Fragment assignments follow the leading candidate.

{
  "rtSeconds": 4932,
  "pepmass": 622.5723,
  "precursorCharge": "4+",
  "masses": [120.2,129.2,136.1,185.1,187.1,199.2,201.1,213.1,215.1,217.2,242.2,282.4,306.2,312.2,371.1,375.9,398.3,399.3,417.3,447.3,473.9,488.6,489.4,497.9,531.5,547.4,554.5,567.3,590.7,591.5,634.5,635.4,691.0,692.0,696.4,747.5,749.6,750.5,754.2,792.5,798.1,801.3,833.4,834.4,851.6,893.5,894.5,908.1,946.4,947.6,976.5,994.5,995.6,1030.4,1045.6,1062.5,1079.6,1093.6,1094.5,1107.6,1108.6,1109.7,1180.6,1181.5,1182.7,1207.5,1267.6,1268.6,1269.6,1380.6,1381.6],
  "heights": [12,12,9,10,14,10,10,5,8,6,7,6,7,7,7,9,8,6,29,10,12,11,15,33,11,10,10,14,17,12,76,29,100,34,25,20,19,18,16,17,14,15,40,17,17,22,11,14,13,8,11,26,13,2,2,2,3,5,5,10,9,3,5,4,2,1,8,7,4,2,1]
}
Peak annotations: 567.3 = y5; 696.4 = y6 +E; 833.4 = y7 +H; 946.4 = y8 +I; 473.9 = y8^2; 1093.6 = y9 +F; 547.4 = y9^2; 1180.6 = y10 +S; 590.7 = y10^2; 1267.6 = y11 +S; 634.5 = y11^2; 1380.6 = y12 +I; 691.0 = y12^2; 747.5 = y13^2 +I; 798.1 = y14^2 +T; 1045.6 = y19^2; 749.6 = y20^3 +R; 242.2 = b2 +LQ; 398.3 = b3 +R; 893.5 = b8; 447.3 = b8^2; 994.5 = b9 +T; 497.9 = b9^2; 1107.6 = b10 +I; 554.5 = b10^2; 976.5 = b9-H2O; 1079.6 = a10; 417.3 = y7^2 or y11-H2O^3; 120.2 = imm. F; 834.4 = y7+i; 894.5 = b8+i; 947.6 = y8+i; 995.6 = b9+i; 1108.6 = b10+i; 1181.5 = y10+i; 1268.6 = y11+i; 1381.6 = y12+i
Putative IDs:
- LQRPPSVDTIISSFIHESSMSR | 99%
Calculated mass: 2486.2588 Da
Matched intensity: 64%
Measured neutral mass: 2486.260 Da
Order taken from the database: L1-Q2, P4-D8, S18-R22

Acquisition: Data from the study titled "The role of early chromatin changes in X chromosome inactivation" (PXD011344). The sample material stems from Mus musculus. Sample details: strain: TX1072 female embryonic stem cell line or derived clone; material: embryonic stem cell nuclear extract; extract: anti-FLAG immunoprecipitation, on-bead digest. Digestion: trypsin. Measured on Orbitrap Fusion (HCD). Fragment m/z values are accurate only to about 0.5.